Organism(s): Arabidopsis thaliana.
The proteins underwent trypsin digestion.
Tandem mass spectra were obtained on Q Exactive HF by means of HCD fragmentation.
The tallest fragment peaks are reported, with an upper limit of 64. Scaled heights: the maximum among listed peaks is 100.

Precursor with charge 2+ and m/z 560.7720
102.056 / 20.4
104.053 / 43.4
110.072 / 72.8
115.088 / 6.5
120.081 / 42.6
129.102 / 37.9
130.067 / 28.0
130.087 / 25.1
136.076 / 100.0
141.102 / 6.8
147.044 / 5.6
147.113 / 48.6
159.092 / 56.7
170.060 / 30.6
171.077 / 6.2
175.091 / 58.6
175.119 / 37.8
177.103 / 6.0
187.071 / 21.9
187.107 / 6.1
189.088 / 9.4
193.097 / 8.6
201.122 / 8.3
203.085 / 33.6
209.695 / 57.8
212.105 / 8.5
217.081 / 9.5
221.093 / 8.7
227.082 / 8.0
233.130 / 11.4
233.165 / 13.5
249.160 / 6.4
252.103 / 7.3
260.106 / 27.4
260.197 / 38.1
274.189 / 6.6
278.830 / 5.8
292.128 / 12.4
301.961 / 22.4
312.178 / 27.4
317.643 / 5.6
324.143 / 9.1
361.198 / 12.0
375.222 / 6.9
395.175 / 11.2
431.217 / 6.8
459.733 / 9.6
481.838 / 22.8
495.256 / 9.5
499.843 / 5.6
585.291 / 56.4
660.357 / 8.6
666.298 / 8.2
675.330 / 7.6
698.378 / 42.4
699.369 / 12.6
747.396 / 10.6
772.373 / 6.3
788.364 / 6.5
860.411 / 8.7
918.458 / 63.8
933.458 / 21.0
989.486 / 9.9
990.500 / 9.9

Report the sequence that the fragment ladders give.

The precursor ion at m/z 560.7720 carries charge 2+, so its neutral mass is 1119.529 Da.

Here is the y series, read from the C-terminus and starting from water plus a proton (19.018):
y1 175.119: +156.101 = R
y2 361.198: +186.079 = W
y4 585.291: +224.093 = a gap (could be H + S, in either order)
y5 698.378: +113.087 = L/I
y7 918.458: +220.080 = a gap (could be G + Y, in either order)
y8 989.486: +71.028 = A
Between the last y ion and the whole peptide (MH+): 131.05 = M

With a proton (1.007) as the starting point, the b ladder from the N-terminus reads:
b2 203.085: +202.078 = a gap (could be A + M, or D + S, or T + T, in either order)
b3 260.106: +57.021 = G

From b 260.106, y 698.378 and the neutral mass: 163.06 = Y

From these steps alone: MAGYL<224.093>WR. Each L may be isoleucine.

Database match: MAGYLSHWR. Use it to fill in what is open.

224.093 = SH (calculated 224.091)
The peptide's calculated mass is 1119.528 Da.

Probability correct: 99%
Matched peaks:
175.119,y1+
361.198,y2+
585.291,y4+
698.378,y5+
431.217,y6++
918.458,y7+
459.733,y7++
989.486,y8+
495.256,y8++
203.085,b2+
260.106,b3+
175.091,a2+
193.097,int GY-CO
201.122,int LS
221.093,int GY
292.128,int AGY
324.143,int HW
104.053,imm. M
110.072,imm. H
136.076,imm. Y
159.092,imm. W